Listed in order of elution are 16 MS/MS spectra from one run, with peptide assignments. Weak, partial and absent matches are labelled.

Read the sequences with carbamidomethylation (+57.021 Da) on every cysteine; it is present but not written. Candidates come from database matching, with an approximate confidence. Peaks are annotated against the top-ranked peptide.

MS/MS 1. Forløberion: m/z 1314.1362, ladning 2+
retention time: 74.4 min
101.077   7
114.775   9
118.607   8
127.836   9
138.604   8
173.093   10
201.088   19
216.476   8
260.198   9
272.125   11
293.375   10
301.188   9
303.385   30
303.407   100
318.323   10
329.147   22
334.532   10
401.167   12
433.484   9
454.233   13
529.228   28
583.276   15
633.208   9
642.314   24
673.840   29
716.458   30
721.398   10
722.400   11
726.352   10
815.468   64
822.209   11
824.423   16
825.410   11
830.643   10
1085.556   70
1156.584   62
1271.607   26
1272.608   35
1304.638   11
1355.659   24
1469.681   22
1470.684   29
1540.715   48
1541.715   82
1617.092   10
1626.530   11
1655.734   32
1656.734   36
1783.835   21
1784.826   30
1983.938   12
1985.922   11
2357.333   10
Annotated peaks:
173.093,a2
201.088,b2
272.125,b3
301.188,y3
329.147,int(AEQ)
401.167,b4
529.228,b5
642.314,b6
721.398,y6
722.400,y6 isotope
824.423,b8-H2O
825.410,b8-NH3
1085.556,b10
1156.584,y10
1271.607,y11
1272.608,y11 isotope
1469.681,b14
1470.684,b14 isotope
1540.715,y14
1541.715,y14 isotope
1655.734,y15
1656.734,y15 isotope
1783.835,y16
1784.826,y16 isotope
1983.938,y18
Match: AEAEQITVKDGPDDTGNYYTRPGK with an M+2 precursor
ID confidence: 99%
Chemical formula: C112H173N31O42 | Backbone bonds with an ion: 12 of 23

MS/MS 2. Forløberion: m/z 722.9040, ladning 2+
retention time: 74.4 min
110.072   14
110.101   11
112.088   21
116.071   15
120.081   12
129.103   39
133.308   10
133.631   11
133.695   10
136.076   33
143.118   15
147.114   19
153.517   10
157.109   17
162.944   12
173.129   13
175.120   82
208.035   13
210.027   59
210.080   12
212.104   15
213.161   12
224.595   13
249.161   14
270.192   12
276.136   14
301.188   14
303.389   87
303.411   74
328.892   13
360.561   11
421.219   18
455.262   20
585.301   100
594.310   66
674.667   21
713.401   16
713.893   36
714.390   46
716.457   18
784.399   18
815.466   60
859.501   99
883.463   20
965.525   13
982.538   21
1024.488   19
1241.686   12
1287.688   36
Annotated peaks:
112.088,imm(R-NH3)
157.109,y1-H2O
175.120,y1
270.192,b2
585.301,b5
713.401,parent-H2O²⁺
713.893,parent-NH3²⁺
714.390,parent-NH3²⁺ isotope
784.399,b8
859.501,y9
883.463,b9
982.538,b10
1287.688,y13
Match: RLAEDGAAVVISSR with an M+1 precursor
ID confidence: 99%
Chemical formula: C60H106N20O21 | Backbone bonds with an ion: 7 of 13

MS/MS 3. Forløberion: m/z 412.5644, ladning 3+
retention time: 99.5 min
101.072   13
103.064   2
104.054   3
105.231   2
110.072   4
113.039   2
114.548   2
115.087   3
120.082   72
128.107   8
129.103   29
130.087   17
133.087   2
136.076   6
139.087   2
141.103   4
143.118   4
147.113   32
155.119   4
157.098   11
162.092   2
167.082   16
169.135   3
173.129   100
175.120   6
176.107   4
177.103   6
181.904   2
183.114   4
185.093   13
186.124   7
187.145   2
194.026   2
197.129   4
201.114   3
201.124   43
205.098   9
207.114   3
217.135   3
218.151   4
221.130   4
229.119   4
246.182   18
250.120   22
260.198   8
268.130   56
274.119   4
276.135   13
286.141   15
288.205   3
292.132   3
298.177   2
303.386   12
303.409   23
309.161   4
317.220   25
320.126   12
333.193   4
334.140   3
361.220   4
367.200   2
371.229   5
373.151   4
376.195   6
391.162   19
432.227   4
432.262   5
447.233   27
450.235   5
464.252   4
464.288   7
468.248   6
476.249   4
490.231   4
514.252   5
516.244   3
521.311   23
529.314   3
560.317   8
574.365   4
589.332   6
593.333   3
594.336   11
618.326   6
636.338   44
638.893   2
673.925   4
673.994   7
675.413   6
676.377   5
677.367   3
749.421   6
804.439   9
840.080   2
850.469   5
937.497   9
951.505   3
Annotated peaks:
120.082,imm(F)
129.103,y1-H2O
130.087,y1-NH3
147.113,y1
157.098,int(PS-CO)
167.082,int(PS-H2O)
169.135,int(VP-CO)
173.129,a2
177.103,int(GF-CO)
183.114,b2-H2O
185.093,int(PS)
197.129,int(VP)
201.124,b2
205.098,int(GF)
229.119,int(LD)
246.182,y2
268.130,int(PST-H2O)
276.135,int(GFA)
286.141,int(PST)
298.177,b3
317.220,y3
320.126,int(DGF)
367.200,b4-H2O
391.162,int(DGFA)
464.288,y4
468.248,b5-H2O
514.252,int(PSTLD)
521.311,y5
618.326,y6-H2O
636.338,y6
749.421,y7
850.469,y8
937.497,y9
Match: TVPSTLDGFAVK with an M+1 precursor
ID confidence: 99%
Chemical formula: C56H91N13O18 | Backbone bonds with an ion: 10 of 11

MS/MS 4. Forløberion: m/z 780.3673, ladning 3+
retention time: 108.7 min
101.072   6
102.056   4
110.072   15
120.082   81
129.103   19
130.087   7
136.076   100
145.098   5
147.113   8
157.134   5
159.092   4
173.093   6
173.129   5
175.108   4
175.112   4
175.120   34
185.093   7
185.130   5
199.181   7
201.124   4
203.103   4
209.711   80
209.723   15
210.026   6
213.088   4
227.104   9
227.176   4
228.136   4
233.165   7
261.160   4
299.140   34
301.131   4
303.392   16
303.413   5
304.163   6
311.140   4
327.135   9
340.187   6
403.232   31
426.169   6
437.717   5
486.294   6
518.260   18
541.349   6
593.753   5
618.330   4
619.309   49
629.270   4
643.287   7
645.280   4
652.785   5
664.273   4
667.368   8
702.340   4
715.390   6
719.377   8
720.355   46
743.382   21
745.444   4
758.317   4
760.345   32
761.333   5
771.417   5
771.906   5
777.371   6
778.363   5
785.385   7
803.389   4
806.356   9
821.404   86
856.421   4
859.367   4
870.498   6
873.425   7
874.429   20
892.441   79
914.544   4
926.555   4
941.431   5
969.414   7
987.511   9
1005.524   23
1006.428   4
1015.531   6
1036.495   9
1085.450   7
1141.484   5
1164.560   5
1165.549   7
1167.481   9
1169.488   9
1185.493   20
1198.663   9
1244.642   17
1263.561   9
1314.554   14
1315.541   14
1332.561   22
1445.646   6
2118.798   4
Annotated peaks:
102.056,imm(E)
110.072,imm(H)
120.082,imm(F)
136.076,imm(Y)
145.098,int(AT-CO)
157.134,int(LA-CO)
173.093,int(AT)
175.108,int(TT-CO)
175.120,y1
185.093,int(TT-H2O)
185.130,int(LA)
203.103,int(TT)
233.165,int(FL-CO)
261.160,int(FL)
299.140,a2
301.131,int(HY)
304.163,y2
327.135,b2
403.232,y3
437.717,y8-H2O²⁺
518.260,y4
619.309,y5
702.340,y6-H2O
720.355,y6
803.389,y7-H2O
806.356,b6
821.404,y7
874.429,y8-H2O
892.441,y8
969.414,b7
987.511,y9-H2O
1005.524,y9
1167.481,b9-H2O
1185.493,b9
1314.554,b10-H2O
1315.541,b10-NH3
1332.561,b10
1445.646,b11
Match: YYENVHYDTFLATTTDVER with an M+2 precursor
ID confidence: 99%
Chemical formula: C105H149N25O36 | Backbone bonds with an ion: 13 of 18

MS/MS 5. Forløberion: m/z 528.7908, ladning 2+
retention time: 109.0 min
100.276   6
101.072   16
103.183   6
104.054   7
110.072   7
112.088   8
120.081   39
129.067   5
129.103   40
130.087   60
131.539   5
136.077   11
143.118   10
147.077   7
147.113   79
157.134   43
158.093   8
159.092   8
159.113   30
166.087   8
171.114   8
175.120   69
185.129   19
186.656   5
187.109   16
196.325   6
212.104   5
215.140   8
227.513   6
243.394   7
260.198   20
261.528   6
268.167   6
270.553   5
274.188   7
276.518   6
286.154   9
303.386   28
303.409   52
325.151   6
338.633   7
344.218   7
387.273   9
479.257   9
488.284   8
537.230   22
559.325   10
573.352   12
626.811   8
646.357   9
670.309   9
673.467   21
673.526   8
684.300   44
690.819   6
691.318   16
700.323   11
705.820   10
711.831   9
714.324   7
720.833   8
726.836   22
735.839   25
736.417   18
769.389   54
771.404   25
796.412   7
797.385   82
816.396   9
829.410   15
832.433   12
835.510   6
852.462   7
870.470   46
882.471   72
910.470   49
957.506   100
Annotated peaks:
120.081,imm(F)
129.103,y1-H2O
130.087,y1-NH3
147.113,y1
159.113,a2
187.109,b2
260.198,y2
268.167,b3-H2O
479.257,y8²⁺
537.230,b5
684.300,b6
769.389,a7
771.404,y6
797.385,b7
852.462,y7-H2O
870.470,y7
882.471,a8
910.470,b8
957.506,y8
Match: VSVNDFIIK with a sodium ion in place of a proton (+21.982 Da) (unlocalised)
ID confidence: 90%

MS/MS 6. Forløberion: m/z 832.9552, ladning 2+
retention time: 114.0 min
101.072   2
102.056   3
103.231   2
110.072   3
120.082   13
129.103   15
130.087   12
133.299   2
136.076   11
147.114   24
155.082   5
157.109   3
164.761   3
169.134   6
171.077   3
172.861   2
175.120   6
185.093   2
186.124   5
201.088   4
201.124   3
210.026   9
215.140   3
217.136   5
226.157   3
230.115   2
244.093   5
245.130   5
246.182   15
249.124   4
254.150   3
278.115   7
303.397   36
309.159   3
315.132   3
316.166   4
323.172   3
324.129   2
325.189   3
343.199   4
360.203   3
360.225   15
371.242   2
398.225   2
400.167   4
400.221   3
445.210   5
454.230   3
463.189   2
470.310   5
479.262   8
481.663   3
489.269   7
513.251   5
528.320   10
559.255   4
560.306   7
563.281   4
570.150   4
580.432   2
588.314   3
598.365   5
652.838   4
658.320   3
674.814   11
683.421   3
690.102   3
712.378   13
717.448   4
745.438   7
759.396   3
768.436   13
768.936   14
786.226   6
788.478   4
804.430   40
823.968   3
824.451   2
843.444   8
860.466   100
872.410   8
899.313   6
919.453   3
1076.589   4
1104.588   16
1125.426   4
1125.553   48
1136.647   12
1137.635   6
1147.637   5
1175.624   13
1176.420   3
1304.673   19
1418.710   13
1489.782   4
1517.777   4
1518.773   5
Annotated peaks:
101.072,imm(Q)
102.056,imm(E)
120.082,imm(F)
129.103,y1-H2O
130.087,y1-NH3
147.114,y1
201.088,int(AE)
201.124,int(TV)
215.140,int(IT)
217.136,int(PF-CO)
244.093,int(EN)
245.130,int(PF)
246.182,y2
315.132,int(AEN)
316.166,int(PFA)
343.199,y3-NH3
360.225,y3
371.242,b3
445.210,int(PFAE)
470.310,b4
479.262,b8²⁺
489.269,y4
559.255,int(PFAEN)
560.306,y5
588.314,b10²⁺
598.365,b5
652.838,b11²⁺
658.320,int(PFAENV)
717.448,a6
745.438,b6
759.396,b13²⁺
804.430,y7
843.444,b7-NH3
860.466,b7
919.453,y8
1076.589,a9
1104.588,b9
1147.637,a10
1175.624,b10
1304.673,b11
1418.710,b12
1489.782,y13-H2O
1517.777,b13
1518.773,b13 isotope
Match: RITVQFDPFAENVK with an M+1 precursor
ID confidence: 90%
Chemical formula: C76H118N20O22 | Backbone bonds with an ion: 11 of 13

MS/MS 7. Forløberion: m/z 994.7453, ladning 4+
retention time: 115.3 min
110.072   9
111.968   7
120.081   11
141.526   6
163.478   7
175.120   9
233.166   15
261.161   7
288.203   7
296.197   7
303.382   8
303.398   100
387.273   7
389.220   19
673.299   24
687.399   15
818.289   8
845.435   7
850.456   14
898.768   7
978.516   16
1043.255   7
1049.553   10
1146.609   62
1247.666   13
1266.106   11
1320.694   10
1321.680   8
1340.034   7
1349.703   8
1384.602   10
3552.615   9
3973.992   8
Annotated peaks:
110.072,imm(H)
120.081,imm(F)
175.120,y1
233.166,a2
261.161,b2
288.203,y2
387.273,y3
389.220,b3
687.399,y5
850.456,y6
978.516,y7
1049.553,y8
1146.609,y9
1247.666,y10
Match: FLQLCDSKETSADGDSVNVHIVNPTTPAQYYHVLR with an M+1 precursor
ID confidence: 80%
Next best: FLQLCDSKETSADGDSVN(deam)VHIVNPTTPAQYYHVLR, 5%
Either deamidation, or the instrument picked a heavier isotope.

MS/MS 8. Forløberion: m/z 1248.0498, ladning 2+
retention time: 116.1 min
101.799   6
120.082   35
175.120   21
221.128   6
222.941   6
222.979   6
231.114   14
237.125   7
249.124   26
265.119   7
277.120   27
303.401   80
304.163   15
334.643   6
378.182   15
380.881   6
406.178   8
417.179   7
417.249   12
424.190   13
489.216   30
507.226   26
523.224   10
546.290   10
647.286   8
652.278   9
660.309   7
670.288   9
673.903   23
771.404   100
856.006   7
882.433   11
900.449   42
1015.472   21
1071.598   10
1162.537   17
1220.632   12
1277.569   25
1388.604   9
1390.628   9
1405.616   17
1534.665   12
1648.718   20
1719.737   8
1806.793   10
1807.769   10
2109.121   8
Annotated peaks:
120.082,imm(F)
175.120,y1
237.125,int(TY-CO)
249.124,a2
265.119,int(TY)
277.120,b2
304.163,y2
406.178,b3-H2O
417.249,y3
424.190,b3
507.226,b4-H2O
546.290,y4
670.288,b5-H2O
771.404,y6
882.433,y7-H2O
900.449,y7
1015.472,y8
1162.537,y9
1277.569,y10
1388.604,y11-NH3
1405.616,y11
1534.665,y12
1648.718,y13
1719.737,y14
1806.793,y15
Match: EFFTYSANEQDFDEPQELER with an M+1 precursor
ID confidence: 99%
Chemical formula: C110H152N26O41 | Backbone bonds with an ion: 16 of 19

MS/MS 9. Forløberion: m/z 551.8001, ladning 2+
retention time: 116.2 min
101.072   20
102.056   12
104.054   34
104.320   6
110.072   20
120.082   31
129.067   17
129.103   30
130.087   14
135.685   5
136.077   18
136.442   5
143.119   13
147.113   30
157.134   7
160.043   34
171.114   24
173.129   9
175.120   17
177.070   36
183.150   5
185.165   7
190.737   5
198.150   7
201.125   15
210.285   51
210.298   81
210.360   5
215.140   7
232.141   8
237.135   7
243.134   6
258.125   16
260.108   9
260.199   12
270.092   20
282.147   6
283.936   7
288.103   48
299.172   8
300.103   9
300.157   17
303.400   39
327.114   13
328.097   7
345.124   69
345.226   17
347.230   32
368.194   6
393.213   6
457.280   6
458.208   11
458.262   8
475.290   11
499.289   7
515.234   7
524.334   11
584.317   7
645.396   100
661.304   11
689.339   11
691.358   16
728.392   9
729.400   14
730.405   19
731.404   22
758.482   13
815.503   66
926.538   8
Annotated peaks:
101.072,imm(Q)
104.054,imm(M)
129.103,y1-H2O
130.087,y1-NH3
143.119,int(GL-CO)
147.113,y1
160.043,b1
171.114,int(GL)
173.129,int(SL-CO)
201.125,int(SL)
260.108,a2
260.199,y2
270.092,b2-H2O
288.103,b2
299.172,int(QGL)
327.114,b3-H2O
328.097,b3-NH3
345.124,b3
347.230,y3
457.280,y4-H2O
458.208,b4
458.262,y4-NH3
475.290,y4
515.234,b5
645.396,y6
758.482,y7
815.503,y8
926.538,y9-NH3
Match: (fo)-MQGLGLQSLK
ID confidence: 85%
Chemical formula: C47H83N13O15S | Backbone bonds with an ion: 9 of 9

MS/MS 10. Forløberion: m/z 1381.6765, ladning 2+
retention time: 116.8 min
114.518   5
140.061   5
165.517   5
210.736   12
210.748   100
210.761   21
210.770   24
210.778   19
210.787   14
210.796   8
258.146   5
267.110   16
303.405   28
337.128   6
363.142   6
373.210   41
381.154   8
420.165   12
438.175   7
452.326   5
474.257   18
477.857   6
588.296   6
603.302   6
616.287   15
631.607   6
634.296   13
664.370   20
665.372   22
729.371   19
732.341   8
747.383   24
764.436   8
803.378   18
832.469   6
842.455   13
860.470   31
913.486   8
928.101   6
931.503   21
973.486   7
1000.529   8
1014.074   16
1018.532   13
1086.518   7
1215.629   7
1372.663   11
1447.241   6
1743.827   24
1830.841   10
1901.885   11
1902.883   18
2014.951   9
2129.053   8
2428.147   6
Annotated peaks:
258.146,y2-H2O
267.110,b2
363.142,b3-H2O
373.210,y3
381.154,b3
420.165,b4-H2O
438.175,b4
474.257,y4
603.302,y5
616.287,b6-H2O
634.296,b6
729.371,b7-H2O
732.341,y6
747.383,b7
803.378,y7
832.469,a8
842.455,b8-H2O
860.470,b8
913.486,b9-H2O
931.503,b9
973.486,y9
1000.529,b10-H2O
1018.532,b10
1215.629,y11
1372.663,parent-NH3²⁺
1743.827,y17
1830.841,y18
1901.885,y19
1902.883,y19 isotope
2014.951,y20
Match: EHNGPVLIASPAGGMDIEAVAEETPEK with an M+1 precursor
ID confidence: 99%
Chemical formula: C118H189N31O43S | Backbone bonds with an ion: 15 of 26

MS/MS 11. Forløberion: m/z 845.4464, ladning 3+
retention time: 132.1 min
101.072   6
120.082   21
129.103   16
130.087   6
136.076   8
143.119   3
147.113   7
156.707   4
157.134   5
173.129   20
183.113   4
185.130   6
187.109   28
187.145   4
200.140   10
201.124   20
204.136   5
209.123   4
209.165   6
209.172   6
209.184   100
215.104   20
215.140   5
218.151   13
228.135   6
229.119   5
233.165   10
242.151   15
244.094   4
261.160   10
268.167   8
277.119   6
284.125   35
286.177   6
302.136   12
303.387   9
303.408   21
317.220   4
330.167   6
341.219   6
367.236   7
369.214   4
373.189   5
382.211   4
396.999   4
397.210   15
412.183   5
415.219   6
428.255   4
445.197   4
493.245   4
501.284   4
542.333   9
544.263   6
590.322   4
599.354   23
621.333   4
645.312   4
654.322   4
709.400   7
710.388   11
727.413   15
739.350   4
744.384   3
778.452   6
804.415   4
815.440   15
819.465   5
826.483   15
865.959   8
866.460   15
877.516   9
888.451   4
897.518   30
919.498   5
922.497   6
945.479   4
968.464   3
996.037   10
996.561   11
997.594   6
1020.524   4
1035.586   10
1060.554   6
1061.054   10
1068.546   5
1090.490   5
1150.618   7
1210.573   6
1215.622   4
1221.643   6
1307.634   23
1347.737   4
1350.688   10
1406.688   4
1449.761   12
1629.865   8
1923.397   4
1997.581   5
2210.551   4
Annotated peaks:
101.072,imm(Q)
120.082,imm(F)
129.103,y1-H2O
130.087,y1-NH3
147.113,y1
187.109,a2
200.140,y2-H2O
201.124,y2-NH3
215.104,b2
218.151,y2
284.125,b3-H2O
302.136,b3
317.220,y3
330.167,int(SIE)
382.211,int(VQGP)
397.210,b4-H2O
415.219,b4
428.255,y4-NH3
542.333,y5
544.263,b5
599.354,y6
710.388,y7-NH3
727.413,y7
804.415,b7
815.440,y16²⁺
826.483,y8
865.959,y17²⁺
866.460,y17²⁺ isotope
897.518,y9
922.497,y18²⁺
996.037,y19²⁺
1060.554,y20²⁺
1061.054,y20²⁺ isotope
1210.573,b11
1629.865,y16
Match: DVSIEFLTPADQSLVAVQGPQVAK + a sodium ion in place of a proton (+21.982 Da) (site open)
ID confidence: 90%

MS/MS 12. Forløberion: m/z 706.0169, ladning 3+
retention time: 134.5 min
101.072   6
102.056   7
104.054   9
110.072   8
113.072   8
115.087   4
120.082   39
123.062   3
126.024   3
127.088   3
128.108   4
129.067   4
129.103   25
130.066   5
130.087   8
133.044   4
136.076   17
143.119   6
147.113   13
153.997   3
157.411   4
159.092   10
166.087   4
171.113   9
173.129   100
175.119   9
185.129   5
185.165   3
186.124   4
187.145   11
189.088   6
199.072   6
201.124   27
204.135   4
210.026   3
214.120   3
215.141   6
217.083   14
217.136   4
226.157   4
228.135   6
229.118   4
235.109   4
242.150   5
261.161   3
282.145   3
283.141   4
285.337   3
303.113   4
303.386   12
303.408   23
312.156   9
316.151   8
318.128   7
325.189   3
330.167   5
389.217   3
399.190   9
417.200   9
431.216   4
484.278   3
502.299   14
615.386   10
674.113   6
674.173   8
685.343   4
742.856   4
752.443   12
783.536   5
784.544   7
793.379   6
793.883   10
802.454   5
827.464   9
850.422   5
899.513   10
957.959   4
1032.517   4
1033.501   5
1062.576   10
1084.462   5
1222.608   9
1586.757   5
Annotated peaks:
110.072,imm(H)
120.082,imm(F)
129.103,y1-H2O
130.087,y1-NH3
133.044,imm(C(cam))
136.076,imm(Y)
143.119,int(IG-CO)
147.113,y1
171.113,int(IG)
173.129,a2
185.129,int(AL)
187.145,int(TI-CO)
189.088,int(DT-CO)
199.072,int(DT-H2O)
201.124,b2
215.141,int(TI)
217.083,int(DT)
229.118,int(LD)
312.156,int(LDT-H2O)
316.151,b3
330.167,int(LDT)
399.190,b4-H2O
417.200,b4
431.216,int(DTIT)
502.299,y5
615.386,y6
685.343,y11²⁺
742.856,y12²⁺
752.443,y7
793.379,y13²⁺
793.883,y13²⁺ isotope
899.513,y8
957.959,y16²⁺
1062.576,y9
1222.608,y10
Match: SLDTITDFCYFHIGNALK with an M+1 precursor
ID confidence: 99%
Chemical formula: C96H143N23O29S | Backbone bonds with an ion: 13 of 17

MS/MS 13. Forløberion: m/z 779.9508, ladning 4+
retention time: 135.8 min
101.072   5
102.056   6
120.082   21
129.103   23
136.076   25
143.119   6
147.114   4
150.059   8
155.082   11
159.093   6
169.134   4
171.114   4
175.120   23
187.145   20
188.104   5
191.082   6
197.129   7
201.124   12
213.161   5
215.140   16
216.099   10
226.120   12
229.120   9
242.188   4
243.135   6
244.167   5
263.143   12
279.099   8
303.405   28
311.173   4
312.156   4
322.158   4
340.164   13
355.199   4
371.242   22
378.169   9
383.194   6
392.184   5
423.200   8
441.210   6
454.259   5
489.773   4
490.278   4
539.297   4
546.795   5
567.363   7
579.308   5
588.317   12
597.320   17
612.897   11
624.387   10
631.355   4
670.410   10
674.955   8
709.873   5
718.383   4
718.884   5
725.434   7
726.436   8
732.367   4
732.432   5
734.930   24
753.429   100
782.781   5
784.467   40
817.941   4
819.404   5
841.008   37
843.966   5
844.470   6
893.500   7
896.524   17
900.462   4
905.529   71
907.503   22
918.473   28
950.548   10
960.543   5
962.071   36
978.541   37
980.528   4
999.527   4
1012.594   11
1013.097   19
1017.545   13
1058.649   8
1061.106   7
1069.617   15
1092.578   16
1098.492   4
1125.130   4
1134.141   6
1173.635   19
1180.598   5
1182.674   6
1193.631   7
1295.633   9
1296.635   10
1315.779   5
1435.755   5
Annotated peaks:
102.056,imm(E)
155.082,int(PG)
175.120,y1
187.145,a2
188.104,int(NT-CO)
197.129,b2-H2O
201.124,int(VT)
213.161,int(LV)
215.140,b2
216.099,int(NT)
226.120,int(PGA)
229.120,int(VE)
242.188,int(LK)
243.135,int(LE)
340.164,int(PGAN)
371.242,b3
383.194,int(PVGE)
441.210,int(PGANT)
454.259,b9²⁺
489.773,b10²⁺
490.278,b10²⁺ isotope
546.795,b11²⁺
567.363,b5
588.317,b12-H2O²⁺
597.320,b12²⁺
612.897,y10²⁺
624.387,b6
670.410,y11²⁺
709.873,b14-NH3²⁺
718.383,b14²⁺
718.884,b14²⁺ isotope
725.434,a7
726.436,a7 isotope
734.930,y12²⁺
753.429,b7
784.467,y13²⁺
841.008,y14²⁺
896.524,y15-H2O²⁺
905.529,y15²⁺
907.503,b9
950.548,a10
962.071,y16²⁺
978.541,b10
1012.594,y17²⁺
1013.097,y17²⁺ isotope
1061.106,y18-NH3²⁺
1069.617,y18²⁺
1092.578,b11
1125.130,y20-NH3²⁺
1193.631,b12
1435.755,b14
Match: TIRPVGEPGANTLELVEDLKLEVTPIRR with an M+1 precursor
ID confidence: 99%
Chemical formula: C137H235N39O43 | Backbone bonds with an ion: 16 of 27

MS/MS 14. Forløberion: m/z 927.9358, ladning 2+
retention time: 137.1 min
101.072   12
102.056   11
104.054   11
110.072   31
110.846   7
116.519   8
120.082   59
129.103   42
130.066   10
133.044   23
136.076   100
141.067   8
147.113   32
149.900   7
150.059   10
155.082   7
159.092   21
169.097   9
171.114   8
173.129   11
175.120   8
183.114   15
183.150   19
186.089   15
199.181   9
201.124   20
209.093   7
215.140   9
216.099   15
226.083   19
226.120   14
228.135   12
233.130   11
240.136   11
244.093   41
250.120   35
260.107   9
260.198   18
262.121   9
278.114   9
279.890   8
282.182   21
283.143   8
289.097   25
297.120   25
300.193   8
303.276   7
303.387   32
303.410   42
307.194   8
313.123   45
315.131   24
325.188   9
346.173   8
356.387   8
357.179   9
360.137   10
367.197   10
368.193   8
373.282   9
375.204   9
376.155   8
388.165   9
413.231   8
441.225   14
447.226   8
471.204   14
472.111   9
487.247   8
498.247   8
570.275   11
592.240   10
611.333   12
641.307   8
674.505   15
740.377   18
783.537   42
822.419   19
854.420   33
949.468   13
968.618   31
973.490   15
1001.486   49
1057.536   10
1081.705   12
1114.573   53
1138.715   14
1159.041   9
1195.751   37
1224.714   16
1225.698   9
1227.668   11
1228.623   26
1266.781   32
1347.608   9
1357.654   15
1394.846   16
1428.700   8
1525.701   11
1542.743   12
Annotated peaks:
102.056,imm(E)
104.054,imm(M)
110.072,imm(H)
120.082,imm(F)
129.103,a2
136.076,imm(Y)
150.059,y1
297.120,int(NEA-H2O)
313.123,y2
315.131,int(NEA)
357.179,int(LEN)
375.204,int(NFI)
413.231,a4
441.225,b4
498.247,b5
611.333,b6
740.377,b7
854.420,b8
973.490,a9
1001.486,b9
1114.573,b10
1228.623,b11
1357.654,b12
1428.700,b13
1542.743,b14
Match: GVFHGLENFINEANYM
ID confidence: 99%
Chemical formula: C84H119N21O25S | Backbone bonds with an ion: 12 of 15

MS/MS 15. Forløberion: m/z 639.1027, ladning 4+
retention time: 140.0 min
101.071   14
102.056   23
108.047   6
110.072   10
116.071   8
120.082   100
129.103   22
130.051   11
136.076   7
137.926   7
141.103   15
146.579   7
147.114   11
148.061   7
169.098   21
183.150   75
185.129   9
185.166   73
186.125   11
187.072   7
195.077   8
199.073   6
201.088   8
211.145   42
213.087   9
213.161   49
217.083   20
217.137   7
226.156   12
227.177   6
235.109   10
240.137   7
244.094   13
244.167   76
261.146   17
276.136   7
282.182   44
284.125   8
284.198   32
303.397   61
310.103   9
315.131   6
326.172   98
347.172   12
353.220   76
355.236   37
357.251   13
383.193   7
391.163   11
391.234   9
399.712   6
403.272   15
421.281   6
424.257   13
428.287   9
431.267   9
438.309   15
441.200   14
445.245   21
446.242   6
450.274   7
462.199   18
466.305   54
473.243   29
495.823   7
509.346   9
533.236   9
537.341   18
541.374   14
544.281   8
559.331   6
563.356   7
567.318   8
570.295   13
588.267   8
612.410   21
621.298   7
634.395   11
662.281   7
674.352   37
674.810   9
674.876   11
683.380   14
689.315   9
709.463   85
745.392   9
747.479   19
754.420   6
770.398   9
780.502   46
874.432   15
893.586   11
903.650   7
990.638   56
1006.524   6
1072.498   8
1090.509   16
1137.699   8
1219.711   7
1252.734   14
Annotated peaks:
101.071,imm(Q)
102.056,imm(E)
120.082,imm(F)
129.103,y1-H2O
147.114,y1
185.166,a2
213.161,b2
226.156,y2-H2O
240.137,int(APA)
244.167,y2
282.182,int(PIA)
284.198,b3
315.131,int(QDA)
326.172,int(DPI)
347.172,int(AFQ)
353.220,int(IAPA)
355.236,y7²⁺
357.251,y3
391.163,int(FQD)
403.272,a4
428.287,y4
431.267,b4
441.200,int(DPID)
446.242,int(VAFQ)
450.274,int(PIAPA)
462.199,int(AFQD)
466.305,int(PALAI)
473.243,int(PIDF)
495.823,y10²⁺
541.374,y5
559.331,b5
563.356,int(PIAPAL)
570.295,int(PIDFP)
612.410,y6
674.352,b6
683.380,int(PIDFPI)
709.463,y7
745.392,b7
780.502,y8
874.432,b8
893.586,y9
990.638,y10
1072.498,b10-H2O
1090.509,b10
1137.699,y11
1252.734,y12
Match: IVAFQDAETDPIDFPIAPALAIPK with an M+1 precursor
ID confidence: 99%
Chemical formula: C120H186N26O35 | Backbone bonds with an ion: 20 of 23

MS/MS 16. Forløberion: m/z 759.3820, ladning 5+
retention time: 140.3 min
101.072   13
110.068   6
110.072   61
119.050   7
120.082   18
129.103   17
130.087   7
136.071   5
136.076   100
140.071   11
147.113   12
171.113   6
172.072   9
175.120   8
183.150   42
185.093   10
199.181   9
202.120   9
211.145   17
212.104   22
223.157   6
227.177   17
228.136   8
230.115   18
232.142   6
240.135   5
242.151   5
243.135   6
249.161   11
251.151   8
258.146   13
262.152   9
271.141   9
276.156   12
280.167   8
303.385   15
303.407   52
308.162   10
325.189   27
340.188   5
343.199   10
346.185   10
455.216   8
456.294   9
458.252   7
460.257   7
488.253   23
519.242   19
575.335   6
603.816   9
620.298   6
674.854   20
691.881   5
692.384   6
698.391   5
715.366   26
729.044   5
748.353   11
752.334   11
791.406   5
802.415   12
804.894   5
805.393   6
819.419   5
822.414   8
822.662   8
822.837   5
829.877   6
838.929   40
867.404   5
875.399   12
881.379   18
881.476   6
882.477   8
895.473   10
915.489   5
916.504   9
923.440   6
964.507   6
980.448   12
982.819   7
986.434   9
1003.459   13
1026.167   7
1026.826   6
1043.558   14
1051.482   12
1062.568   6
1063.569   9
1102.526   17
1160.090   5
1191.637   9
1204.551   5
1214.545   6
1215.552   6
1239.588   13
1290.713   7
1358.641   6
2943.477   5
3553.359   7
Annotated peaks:
101.072,a1
110.072,imm(H)
120.082,imm(F)
129.103,y1-H2O
130.087,y1-NH3
136.076,imm(Y)
147.113,y1
183.150,int(PI-CO)
199.181,int(LL-CO)
202.120,a2
211.145,int(PI)
212.104,b2-H2O
223.157,int(IH-CO)
227.177,int(LL)
228.136,int(NL)
230.115,b2
243.135,int(IE)
251.151,int(IH)
258.146,y2-H2O
276.156,y2
325.189,b3-H2O
340.188,int(PIE)
343.199,b3
455.216,int(PIED)
488.253,b4-H2O
519.242,y5
575.335,int(PNLLH)
620.298,y11²⁺
698.391,b6-H2O
715.366,y7
838.929,y15²⁺
875.399,y8
895.473,y16²⁺
923.440,b15-H2O²⁺
986.434,y9-NH3
1003.459,y9
1102.526,y10
1204.551,b10-H2O
1239.588,y11
Match: QTLYPIEDDFIHDYLHLPNLLHVQCPVGGEEK with an M+3 precursor
ID confidence: 90%
Chemical formula: C172H257N43O52S | Backbone bonds with an ion: 12 of 31

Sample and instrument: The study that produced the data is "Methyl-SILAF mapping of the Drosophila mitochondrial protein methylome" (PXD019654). Source organism: Drosophila melanogaster. Larvae grown on holidic food with light or isotope-labelled serine; total larval proteins reduced, alkylated, trypsin-digested, desalted on C18; LC-MS/MS on Q Exactive HF. Proteins were cut into peptides with trypsin. Fragmentation was carried out by HCD.